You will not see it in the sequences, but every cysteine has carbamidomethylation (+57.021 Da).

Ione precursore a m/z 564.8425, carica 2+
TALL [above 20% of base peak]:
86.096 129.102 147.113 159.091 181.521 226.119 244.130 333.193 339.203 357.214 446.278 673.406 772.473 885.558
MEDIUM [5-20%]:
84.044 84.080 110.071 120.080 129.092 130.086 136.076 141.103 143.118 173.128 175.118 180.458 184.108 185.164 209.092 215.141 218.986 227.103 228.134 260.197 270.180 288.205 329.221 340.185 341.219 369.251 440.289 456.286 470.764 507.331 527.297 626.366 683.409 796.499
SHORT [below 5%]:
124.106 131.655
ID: DKLVGAVLWK
Confidence: 0.99
Chemical formula: C54H89N13O13
Intensity explained: 76%
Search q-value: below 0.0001
Species: Toxoplasma gondii
Order not shown by the fragments: G5-V7
Interpreted peaks:
* 772.47 = y_7
* 129.10 = y_1-H2O
* 885.56 = y_8
* 673.41 = y_6
* 226.12 = b_2-H2O
* 244.13 = b_2
* 333.19 = y_2
* 357.21 = b_3
* 86.10 = imm. L/I
* 339.20 = b_3-H2O
* 147.11 = y_1
* 446.28 = y_3
* 159.09 = imm. W
* 341.22 = int(LVGA)
* 84.08 = imm. K-NH3
* 228.13 = int(VGA)
* 130.09 = y_1-NH3
* 227.10 = b_2-NH3
* 507.33 = y_9++
* 456.29 = b_4
* 340.19 = b_3-NH3
* 796.50 = b_8
* 683.41 = b_7
* 329.22 = a_3
* 270.18 = int(LVG)

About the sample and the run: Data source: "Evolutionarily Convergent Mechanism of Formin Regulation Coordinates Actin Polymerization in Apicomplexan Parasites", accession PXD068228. The sample derives from Toxoplasma gondii ME49. The sample: strain: ME49; extract: in-gel tryptic digest. Proteins were proteolysed with trypsin. Acquisition was done on Orbitrap Eclipse.